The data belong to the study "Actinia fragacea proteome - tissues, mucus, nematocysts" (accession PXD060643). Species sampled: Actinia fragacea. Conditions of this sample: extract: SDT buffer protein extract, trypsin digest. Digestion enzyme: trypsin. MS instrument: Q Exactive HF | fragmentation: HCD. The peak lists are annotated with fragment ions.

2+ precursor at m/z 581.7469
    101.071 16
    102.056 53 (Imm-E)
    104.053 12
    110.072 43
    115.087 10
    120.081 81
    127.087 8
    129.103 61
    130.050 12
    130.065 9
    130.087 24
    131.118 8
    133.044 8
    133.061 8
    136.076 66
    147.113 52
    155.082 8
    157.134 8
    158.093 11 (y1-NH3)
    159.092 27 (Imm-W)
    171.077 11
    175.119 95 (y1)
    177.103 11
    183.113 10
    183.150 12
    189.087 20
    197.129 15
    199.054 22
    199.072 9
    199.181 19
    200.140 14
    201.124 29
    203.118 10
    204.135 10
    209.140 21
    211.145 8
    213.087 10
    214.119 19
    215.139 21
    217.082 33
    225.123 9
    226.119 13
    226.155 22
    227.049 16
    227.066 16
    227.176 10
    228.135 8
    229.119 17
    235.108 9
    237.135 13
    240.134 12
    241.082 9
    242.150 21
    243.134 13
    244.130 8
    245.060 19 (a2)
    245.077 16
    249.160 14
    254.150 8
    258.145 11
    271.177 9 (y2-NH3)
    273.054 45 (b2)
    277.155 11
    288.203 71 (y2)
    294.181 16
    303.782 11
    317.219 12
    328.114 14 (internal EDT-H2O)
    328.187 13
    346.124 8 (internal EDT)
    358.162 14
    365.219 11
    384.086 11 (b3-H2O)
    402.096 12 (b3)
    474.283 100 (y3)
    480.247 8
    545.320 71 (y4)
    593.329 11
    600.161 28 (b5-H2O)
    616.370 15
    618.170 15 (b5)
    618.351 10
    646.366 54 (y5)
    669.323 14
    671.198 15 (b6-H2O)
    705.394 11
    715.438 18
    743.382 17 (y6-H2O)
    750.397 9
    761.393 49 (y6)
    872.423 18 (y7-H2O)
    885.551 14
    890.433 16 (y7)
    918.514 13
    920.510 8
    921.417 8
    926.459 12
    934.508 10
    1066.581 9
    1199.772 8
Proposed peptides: {"C[+39.9949]EEDTAWLR": "75%"}